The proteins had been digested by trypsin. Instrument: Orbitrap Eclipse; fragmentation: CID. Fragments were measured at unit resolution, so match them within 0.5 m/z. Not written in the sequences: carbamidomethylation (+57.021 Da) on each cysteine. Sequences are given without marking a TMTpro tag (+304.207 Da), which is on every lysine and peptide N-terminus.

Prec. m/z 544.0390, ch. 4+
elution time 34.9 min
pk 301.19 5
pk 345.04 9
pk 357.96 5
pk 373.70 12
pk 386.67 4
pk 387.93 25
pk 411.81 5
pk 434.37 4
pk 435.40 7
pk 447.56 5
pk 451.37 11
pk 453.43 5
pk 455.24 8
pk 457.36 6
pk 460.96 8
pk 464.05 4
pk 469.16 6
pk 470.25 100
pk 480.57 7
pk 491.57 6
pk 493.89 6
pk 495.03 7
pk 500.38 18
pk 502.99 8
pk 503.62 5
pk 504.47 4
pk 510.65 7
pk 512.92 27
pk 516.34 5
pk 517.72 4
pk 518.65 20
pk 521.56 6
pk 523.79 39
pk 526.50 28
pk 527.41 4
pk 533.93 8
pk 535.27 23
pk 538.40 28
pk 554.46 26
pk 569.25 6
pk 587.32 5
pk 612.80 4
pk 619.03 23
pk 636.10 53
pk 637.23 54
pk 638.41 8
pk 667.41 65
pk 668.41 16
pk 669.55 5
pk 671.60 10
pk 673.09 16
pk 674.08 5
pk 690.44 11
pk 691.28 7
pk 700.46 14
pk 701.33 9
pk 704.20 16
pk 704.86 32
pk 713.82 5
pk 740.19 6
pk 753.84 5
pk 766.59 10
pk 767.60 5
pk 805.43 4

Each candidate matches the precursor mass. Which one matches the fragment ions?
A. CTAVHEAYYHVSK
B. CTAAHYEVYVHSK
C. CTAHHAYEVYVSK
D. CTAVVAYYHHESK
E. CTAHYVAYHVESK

E. The b and y ions that match come to 9 for A, 11 for B, 7 for C, 8 for D and 19 for E.

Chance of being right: 99%
Peak labels: b4^2+ at 387.93, y1-NH3 at 434.37, y1 at 451.37, b9^3+ at 470.25, y6^2+ at 533.93, y2 at 538.40, b7^2+ at 554.46, y8^2+ at 619.03, b8^2+ at 636.10, b3 at 637.23, b3 isotope at 638.41, y3 at 667.41, y3 isotope at 668.41, y9^2+ at 700.46, y4 at 766.59, y4 isotope at 767.60